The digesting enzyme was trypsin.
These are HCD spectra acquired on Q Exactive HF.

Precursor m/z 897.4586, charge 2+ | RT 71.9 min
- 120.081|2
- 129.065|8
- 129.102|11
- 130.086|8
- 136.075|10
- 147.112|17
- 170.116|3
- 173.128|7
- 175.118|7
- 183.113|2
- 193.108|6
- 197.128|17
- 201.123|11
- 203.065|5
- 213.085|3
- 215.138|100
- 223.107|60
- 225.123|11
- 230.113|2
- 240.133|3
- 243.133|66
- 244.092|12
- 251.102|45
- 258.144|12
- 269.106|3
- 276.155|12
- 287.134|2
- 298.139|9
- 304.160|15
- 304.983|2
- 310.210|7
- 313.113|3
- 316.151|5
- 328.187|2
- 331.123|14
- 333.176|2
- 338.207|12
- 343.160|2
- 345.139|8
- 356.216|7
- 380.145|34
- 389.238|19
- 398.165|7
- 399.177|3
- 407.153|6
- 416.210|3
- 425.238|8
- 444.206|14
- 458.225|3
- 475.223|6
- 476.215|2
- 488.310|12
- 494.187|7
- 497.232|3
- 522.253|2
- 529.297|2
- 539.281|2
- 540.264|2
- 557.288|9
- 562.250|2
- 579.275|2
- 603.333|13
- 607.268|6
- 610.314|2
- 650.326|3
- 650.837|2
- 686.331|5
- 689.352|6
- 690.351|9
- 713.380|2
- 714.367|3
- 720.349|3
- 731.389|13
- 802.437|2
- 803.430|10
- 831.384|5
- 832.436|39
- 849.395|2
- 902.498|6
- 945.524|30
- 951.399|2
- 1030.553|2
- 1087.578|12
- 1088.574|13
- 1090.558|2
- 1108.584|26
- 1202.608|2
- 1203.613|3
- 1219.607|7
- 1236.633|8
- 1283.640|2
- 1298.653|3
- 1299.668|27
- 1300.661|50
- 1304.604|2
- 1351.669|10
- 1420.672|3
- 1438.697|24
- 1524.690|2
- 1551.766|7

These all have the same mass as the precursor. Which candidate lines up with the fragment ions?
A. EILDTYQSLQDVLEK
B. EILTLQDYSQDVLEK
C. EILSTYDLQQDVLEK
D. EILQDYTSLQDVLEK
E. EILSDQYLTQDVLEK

Choice E (EILSDQYLTQDVLEK). b and y ions matched to peaks: 10 for A, 10 for B, 12 for C, 10 for D and 16 for E.

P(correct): 99%
Assigned peaks: a2 = 215.138, b2 = 243.133, y7 = 832.436, y8 = 945.524, y9 = 1108.584, y12 = 1438.697, y3 = 389.238, y1 = 147.112, int. SDQ = 331.123, int. LSDQ = 444.206, y5 = 603.333, y6 = 731.389, int. DQ = 244.092, y2-H2O = 258.144, y4 = 488.310, y2 = 276.155, b3-H2O = 338.207, int. LS = 201.123, b2-H2O = 225.123, y1-H2O = 129.102, Imm-Y = 136.075, y11 = 1351.669, int. LSD-H2O = 298.139, b4-H2O = 425.238, y10 = 1236.633, int. TQD = 345.139, y1-NH3 = 130.086, int. SDQY = 494.187, b3 = 356.216, y10-NH3 = 1219.607, int. LS-CO = 173.128, int. DQY = 407.153, b7-H2O = 831.384, b6 = 686.331, int. SD = 203.065, int. LSD = 316.151, y6-NH3 = 714.367, int. LTQD = 458.225, int. SDQ-H2O = 313.113, int. LS-H2O = 183.113, int. TQ = 230.113, b7 = 849.395, y10-NH3²⁺ = 610.314, b5-H2O = 540.264, y6-H2O = 713.380, int. QDV = 343.160, int. DVL = 328.187